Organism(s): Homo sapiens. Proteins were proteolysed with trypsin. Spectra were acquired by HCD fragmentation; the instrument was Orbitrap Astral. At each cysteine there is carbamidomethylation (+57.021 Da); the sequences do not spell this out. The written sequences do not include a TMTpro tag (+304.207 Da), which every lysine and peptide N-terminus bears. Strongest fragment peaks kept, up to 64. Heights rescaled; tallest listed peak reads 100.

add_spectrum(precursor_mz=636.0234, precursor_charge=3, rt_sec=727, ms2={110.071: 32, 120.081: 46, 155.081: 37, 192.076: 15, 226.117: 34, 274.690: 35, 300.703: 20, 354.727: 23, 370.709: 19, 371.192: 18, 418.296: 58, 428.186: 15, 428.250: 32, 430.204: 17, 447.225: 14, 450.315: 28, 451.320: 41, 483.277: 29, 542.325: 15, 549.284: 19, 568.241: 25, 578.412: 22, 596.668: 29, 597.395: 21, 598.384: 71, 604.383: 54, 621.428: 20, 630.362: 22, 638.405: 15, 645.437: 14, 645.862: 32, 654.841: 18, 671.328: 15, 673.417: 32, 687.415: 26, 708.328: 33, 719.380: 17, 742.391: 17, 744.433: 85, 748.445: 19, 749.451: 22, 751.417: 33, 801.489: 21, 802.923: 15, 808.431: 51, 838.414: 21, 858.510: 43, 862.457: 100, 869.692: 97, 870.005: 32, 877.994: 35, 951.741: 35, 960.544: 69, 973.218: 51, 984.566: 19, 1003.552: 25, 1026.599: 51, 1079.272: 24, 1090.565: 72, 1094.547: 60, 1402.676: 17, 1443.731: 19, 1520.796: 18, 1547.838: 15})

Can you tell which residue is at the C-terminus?
That is lysine (K).

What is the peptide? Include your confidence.
1. LWM(ox)GPQFQFK: confident, 98%

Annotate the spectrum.
ion	m/z
Imm-F	120.081
b1	418.296
y1	451.320
y2	598.384
b2	604.383
b3-CH4SO	687.415
b4-CH4SO	744.433
b3	751.417
b4	808.431
y5-NH3	984.566